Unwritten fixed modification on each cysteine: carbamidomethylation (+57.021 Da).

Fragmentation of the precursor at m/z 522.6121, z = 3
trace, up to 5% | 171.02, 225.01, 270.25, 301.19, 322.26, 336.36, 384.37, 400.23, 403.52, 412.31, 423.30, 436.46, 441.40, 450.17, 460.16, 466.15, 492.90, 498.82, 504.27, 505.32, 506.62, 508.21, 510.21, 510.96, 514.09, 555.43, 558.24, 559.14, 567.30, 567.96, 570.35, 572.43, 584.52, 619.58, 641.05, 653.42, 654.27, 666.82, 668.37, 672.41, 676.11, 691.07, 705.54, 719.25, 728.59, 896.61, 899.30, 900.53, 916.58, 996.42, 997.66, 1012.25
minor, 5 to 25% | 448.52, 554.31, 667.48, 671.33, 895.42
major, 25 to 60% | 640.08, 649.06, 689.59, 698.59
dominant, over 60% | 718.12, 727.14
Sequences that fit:
1) LGVYHTPMIMYIK [very strong]
PTMs: none | Precursor mass error: -0.1 ppm | Measured neutral mass: 1564.814 Da | Stretches of unproven order: P7-M8, Y11-K13
Peaks accounted for: 171.02 b2+, 336.36 b6++, 423.30 y3+, 448.52 y7++, 450.17 b8++, 498.82 y8++, 554.31 y4+, 555.43 y4+ iso1, 567.30 y9++, 649.06 y10++, 667.48 y5+, 668.37 y5+ iso1, 671.33 b6+, 672.41 b6+ iso1, 689.59 y11-H2O++, 698.59 y11++, 727.14 y12++, 895.42 y7+, 896.61 y7+ iso1, 899.30 b8+, 996.42 y8+

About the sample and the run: The sample was obtained from Oryza sativa. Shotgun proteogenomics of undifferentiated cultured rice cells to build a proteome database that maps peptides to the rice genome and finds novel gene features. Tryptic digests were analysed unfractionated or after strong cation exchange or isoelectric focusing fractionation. The sample: material: undifferentiated cultured cells; extract: tryptic digest. The peptides come from proteins digested with trypsin. Instrument = LTQ Orbitrap. Low-resolution MS/MS; allow 0.5 m/z on fragment masses.